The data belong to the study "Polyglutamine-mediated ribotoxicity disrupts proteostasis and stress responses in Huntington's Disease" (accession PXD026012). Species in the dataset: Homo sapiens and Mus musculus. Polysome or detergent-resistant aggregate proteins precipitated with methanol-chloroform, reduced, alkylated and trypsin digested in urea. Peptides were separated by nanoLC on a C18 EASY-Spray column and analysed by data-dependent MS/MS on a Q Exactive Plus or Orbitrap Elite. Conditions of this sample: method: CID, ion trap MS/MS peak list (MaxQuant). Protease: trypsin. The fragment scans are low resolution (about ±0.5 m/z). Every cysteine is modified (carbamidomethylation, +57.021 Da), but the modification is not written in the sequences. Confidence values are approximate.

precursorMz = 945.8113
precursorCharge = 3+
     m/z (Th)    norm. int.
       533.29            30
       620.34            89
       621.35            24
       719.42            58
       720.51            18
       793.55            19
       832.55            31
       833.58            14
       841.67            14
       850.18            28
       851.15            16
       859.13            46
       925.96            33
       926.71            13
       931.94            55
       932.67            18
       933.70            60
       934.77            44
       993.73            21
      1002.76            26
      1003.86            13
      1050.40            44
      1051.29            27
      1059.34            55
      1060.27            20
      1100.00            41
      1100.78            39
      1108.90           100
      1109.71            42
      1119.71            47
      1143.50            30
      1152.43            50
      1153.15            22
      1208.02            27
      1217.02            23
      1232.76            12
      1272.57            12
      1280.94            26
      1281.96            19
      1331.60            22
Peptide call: RNQSFCPTVNLDK[+43.0058]LWTLVSEQTR [0.85]
Modified residues: carbamylation on K13; Intensity explained: 60%; Cleavages seen: 9 of 22; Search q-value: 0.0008
Annotated peaks:
533.29,y4
620.34,y5
719.42,y6
832.55,y7
933.70,y8
1119.71,y9
1232.76,y10
859.13,b14^2+
1002.76,b16^2+
1059.34,b17^2+
1108.90,b18^2+
1152.43,b19^2+
1217.02,b20^2+
1280.94,b21^2+
993.73,b16-H2O^2+
793.55,b13-H2O^2+ or b6
621.35,y5 isotope
720.51,y6 isotope
833.58,y7 isotope
934.77,y8 isotope